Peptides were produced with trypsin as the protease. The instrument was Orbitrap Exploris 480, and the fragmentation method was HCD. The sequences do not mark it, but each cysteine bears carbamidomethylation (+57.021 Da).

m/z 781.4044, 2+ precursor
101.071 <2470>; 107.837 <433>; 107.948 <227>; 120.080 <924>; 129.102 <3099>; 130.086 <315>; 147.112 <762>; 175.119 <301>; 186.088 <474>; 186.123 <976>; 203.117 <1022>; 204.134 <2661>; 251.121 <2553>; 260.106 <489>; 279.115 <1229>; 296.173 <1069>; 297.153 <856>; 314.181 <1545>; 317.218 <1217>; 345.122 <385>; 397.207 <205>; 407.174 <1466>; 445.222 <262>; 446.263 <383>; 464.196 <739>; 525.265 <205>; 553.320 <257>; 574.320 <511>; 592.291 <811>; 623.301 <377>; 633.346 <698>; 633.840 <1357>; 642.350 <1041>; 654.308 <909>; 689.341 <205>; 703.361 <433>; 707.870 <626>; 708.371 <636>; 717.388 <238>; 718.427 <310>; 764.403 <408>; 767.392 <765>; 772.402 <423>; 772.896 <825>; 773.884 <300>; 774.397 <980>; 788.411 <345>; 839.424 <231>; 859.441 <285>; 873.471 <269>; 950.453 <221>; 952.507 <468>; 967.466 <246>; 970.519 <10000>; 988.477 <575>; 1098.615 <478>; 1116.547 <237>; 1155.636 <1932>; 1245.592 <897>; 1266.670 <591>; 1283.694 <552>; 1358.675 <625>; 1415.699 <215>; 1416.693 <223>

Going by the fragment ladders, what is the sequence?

The precursor is at m/z 781.4044, its charge is 2+, and its neutral mass is 1560.794 Da.

y ions in order from the C-terminus, measured from water plus a proton (19.018):
y1 147.112: +128.094 = K
y2 204.134: +57.022 = G
y3 317.218: +113.084 = L/I
y4 446.263: +129.045 = E
y5 574.320: +128.057 = Q
y6 703.361: +129.041 = E
y7 774.397: +71.036 = A
y8 873.471: +99.074 = V
y9 970.519: +97.048 = P
y10 1098.615: +128.096 = K
y11 1155.636: +57.021 = G
y12 1283.694: +128.058 = Q
Step from the final y ion to the whole peptide (MH+): 278.11 = a gap that may be D + Y, or F + M (this step gives no order)

For the b series, read from the N-terminus and start from a proton (1.007):
b2 279.115: +278.108 = a gap that may be D + Y, or F + M (this step gives no order)
b3 407.174: +128.059 = Q
b4 464.196: +57.022 = G
b5 592.291: +128.095 = K
b6 689.341: +97.050 = P
b7 788.411: +99.070 = V
b8 859.441: +71.030 = A
b10 1116.547: +257.106 = a gap that may be A + W, or E + Q (this step gives no order)
b11 1245.592: +129.045 = E
b12 1358.675: +113.083 = L/I
b13 1415.699: +57.024 = G
Mass difference, last b ion to MH+ minus H2O: 128.09 = K

That gives {278.108}QGKPVAEQELGK; these steps do not settle the rest. I and L are not distinguished.

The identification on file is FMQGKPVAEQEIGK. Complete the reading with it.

278.108: FM, 278.109 by calculation
Calculated mass 1560.797 Da; observed 1560.794 Da.

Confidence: 99%
What each peak is:
imm. Q: 101.071
imm. F: 120.080
y1-H2O: 129.102
y1-NH3: 130.086
y1: 147.112
int QG: 186.088
y2-H2O: 186.123
y2: 204.134
a2: 251.121
int MQ: 260.106
b2: 279.115
int QGK: 314.181
y3: 317.218
int PVAE: 397.207
b3: 407.174
int MQGK: 445.222
y4: 446.263
b4: 464.196
int PVAEQ: 525.265
y5: 574.320
b5: 592.291
b11++: 623.301
y12-H2O++: 633.346
y12-NH3++: 633.840
y12++: 642.350
int PVAEQE: 654.308
b6: 689.341
y6: 703.361
y13++: 707.870
y13++ M+1: 708.371
precursor-H2O++: 772.402
precursor-NH3++: 772.896
y7: 774.397
b7: 788.411
b8: 859.441
y8: 873.471
y9-H2O: 952.507
y9: 970.519
y10: 1098.615
b10: 1116.547
y11: 1155.636
b11: 1245.592
y12-NH3: 1266.670
y12: 1283.694
b12: 1358.675
b13: 1415.699
b13 M+1: 1416.693